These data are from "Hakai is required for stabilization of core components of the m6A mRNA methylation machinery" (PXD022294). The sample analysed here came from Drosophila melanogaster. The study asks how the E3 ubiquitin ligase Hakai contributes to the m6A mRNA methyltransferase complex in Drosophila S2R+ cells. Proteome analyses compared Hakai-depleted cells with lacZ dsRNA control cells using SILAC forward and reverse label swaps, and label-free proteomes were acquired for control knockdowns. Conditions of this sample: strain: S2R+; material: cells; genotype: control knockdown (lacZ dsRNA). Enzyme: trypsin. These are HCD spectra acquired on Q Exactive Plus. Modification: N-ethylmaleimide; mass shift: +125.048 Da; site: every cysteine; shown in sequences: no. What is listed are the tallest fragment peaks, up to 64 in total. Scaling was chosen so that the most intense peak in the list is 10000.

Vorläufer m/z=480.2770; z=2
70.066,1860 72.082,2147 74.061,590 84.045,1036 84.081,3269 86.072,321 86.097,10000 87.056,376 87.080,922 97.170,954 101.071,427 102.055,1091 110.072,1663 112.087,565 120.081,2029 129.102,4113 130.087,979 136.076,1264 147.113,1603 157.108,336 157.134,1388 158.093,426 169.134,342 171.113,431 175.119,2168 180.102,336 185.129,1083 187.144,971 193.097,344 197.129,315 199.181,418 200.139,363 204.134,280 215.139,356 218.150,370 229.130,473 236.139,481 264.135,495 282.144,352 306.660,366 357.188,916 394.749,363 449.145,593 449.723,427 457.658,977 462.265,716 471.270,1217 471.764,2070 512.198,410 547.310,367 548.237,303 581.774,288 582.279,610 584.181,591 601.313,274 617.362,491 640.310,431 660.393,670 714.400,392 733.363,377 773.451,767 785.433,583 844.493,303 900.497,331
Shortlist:
1) RLEMAIAR - 90%
PTMs: none; Intensity explained: 33%; Taxon: Drosophila melanogaster; Observed mass: 958.539 Da; Order not fixed by the main ion series: R1-A5
Labelled peaks:
- L/I immonium, 86.097
- y1, 175.119
- precursor-NH3^2, 471.764
- precursor-H2O^2, 471.270
- E immonium, 102.055
- E-H2O immonium, 84.045
- b7, 785.433
- R-NH3 immonium, 112.087
- y2-NH3, 229.130
- y1-NH3, 158.093
- b6, 714.400
- y1-H2O, 157.108
- b5, 601.313